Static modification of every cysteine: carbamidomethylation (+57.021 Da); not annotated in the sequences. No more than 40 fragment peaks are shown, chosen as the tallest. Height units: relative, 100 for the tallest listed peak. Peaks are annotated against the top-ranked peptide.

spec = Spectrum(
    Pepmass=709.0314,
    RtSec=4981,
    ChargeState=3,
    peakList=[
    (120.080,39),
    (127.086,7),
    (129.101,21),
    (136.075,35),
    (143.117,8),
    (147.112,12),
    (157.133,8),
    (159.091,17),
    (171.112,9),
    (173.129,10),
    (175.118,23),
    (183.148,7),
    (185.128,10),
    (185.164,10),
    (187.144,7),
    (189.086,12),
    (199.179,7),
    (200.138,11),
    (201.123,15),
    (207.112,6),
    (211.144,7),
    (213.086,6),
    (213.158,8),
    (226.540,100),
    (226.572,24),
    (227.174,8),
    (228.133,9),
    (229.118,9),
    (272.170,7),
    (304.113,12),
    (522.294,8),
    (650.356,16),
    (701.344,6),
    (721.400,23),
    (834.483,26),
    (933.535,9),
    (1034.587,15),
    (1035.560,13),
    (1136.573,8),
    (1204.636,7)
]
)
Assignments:
y1	175.118
y4	522.294
y5	650.356
y6	721.400
y7	834.483
y8	933.535
y9	1034.587
b2	189.086
b3	304.113
immonium Y	136.075
Plausible peptides: {"TSDIAGDGTTTATVLAQAIYR": "90%"}
Modifications: none
Molecular formula: C90H149N25O34
Backbone bonds with an ion: 9 of 20
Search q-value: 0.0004
Order not fixed by the main ion series: T1-S2, I4-A12, A18-Y20

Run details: Proteins were proteolysed with trypsin. MS instrument: Orbitrap Exploris 480.